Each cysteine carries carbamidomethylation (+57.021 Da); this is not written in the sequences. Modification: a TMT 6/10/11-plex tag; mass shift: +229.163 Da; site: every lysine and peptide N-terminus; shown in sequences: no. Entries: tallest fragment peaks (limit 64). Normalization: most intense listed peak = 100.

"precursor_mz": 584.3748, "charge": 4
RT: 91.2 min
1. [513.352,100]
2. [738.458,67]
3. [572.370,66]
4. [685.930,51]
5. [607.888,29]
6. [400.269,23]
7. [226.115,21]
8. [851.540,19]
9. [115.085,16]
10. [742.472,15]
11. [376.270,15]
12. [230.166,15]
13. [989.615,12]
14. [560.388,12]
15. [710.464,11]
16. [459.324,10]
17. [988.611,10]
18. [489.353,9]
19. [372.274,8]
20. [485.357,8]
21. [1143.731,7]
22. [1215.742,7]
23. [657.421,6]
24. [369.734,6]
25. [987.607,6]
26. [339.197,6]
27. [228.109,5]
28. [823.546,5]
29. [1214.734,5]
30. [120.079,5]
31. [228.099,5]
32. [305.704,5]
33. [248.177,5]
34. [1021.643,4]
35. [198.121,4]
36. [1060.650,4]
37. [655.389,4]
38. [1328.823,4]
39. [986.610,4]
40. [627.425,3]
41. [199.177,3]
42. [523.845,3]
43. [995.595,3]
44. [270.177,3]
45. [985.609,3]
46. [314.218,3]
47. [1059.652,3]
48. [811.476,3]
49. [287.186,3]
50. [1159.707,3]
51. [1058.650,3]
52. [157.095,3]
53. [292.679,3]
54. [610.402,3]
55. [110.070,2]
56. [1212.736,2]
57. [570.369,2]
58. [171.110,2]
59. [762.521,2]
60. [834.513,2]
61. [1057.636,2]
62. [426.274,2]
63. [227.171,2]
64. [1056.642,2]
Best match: GLIPQLIGVAPEKAIK
Conf.: 0.50
Alternative assignments: GLLPQLLGVAPEKAIK 0.50
Mass alone cannot separate the I and L versions.
Neutral mass: 2333.470 Da
Fragment assignments, assuming the first: [(157.095, "GV internal"), (171.110, "IG internal"), (198.121, "PQ-CO internal"), (199.177, "LI-CO internal"), (226.115, "PQ internal"), (227.171, "LI internal"), (230.166, "cleaved tag"), (270.177, "IGV internal"), (287.186, "b(1)"), (339.197, "IPQ internal"), (372.274, "a(2)"), (376.270, "y(1)"), (400.269, "b(2)"), (459.324, "y(4)++"), (485.357, "a(3)"), (489.353, "y(2)"), (513.352, "b(3)"), (523.845, "y(5)++"), (560.388, "y(3)"), (572.370, "y(6)++"), (607.888, "y(7)++"), (610.402, "b(4)"), (655.389, "APEK internal"), (657.421, "y(8)++"), (685.930, "y(9)++"), (710.464, "a(5)"), (738.458, "b(5)"), (742.472, "y(10)++"), (823.546, "a(6)"), (834.513, "b(6)-NH3"), (851.540, "b(6)"), (1021.643, "b(8)"), (1143.731, "y(6)")]

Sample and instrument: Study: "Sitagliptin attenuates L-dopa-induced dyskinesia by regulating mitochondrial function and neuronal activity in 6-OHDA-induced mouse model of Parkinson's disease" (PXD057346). The sample is from Mus musculus. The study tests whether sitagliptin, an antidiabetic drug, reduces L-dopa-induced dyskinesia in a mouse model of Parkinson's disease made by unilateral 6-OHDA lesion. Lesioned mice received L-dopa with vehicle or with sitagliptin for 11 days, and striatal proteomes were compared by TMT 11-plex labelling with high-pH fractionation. Experimental condition: run type: fraction series; material: striatum; mixed conditions: vehicle + L-dopa and sitagliptin + L-dopa; fraction: fraction 11. Digest: trypsin. Acquisition details: instrument Orbitrap Exploris 240, fragmentation HCD.